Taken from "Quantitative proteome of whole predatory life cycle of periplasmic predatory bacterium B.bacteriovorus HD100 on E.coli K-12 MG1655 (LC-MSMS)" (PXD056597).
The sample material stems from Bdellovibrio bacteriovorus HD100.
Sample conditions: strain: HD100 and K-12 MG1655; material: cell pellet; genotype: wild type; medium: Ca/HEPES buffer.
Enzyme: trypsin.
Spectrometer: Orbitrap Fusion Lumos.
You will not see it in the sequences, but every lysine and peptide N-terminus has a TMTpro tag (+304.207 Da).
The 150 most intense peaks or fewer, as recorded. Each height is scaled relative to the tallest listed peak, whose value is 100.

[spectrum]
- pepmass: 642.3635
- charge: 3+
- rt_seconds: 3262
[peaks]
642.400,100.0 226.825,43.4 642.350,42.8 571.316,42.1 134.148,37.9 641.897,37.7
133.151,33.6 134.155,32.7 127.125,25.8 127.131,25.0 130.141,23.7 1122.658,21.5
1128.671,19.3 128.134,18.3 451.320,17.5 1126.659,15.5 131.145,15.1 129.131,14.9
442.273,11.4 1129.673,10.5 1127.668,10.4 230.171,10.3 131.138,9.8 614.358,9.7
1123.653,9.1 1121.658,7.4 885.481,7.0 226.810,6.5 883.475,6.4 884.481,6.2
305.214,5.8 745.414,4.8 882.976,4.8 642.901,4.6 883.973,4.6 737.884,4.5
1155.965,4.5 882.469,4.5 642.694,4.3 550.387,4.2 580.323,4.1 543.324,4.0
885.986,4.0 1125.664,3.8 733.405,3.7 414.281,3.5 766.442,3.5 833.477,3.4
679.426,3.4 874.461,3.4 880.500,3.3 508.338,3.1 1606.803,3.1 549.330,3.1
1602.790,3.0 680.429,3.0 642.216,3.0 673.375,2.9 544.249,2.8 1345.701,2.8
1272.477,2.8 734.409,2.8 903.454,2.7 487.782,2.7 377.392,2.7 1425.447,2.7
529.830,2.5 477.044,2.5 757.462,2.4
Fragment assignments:
| m/z | ion |
|---|---|
| 451.32 | y1 |
| 766.44 | y3 |
| 487.78 | b6 2+ |
| 580.32 | b8 2+ |
| 737.88 | b10 2+ |
| 571.32 | b8-H2O 2+ |
| 305.21 | cleaved tag |
| 127.13 | tag reporter |
| 127.13 | tag reporter |
| 128.13 | tag reporter |
| 129.13 | tag reporter |
| 130.14 | tag reporter |
| 131.14 | tag reporter |
| 131.15 | tag reporter |
| 133.15 | tag reporter |
| 134.15 | tag reporter |
| 134.16 | tag reporter |
Proposed sequence: DRVVAEANWEK (confidence 95%)
Mods: only the fixed ones | Chemical formula: C73[13C]14H139N19[15N]4O25 | Monoisotopic mass: 1924.0664 Da | Mass error: +1.2 ppm | Share of listed intensity explained: 39% | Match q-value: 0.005 | Protein's organism: Bdellovibrio bacteriovorus | Order not shown by the fragments: D1-E6, A7-N8, W9-E10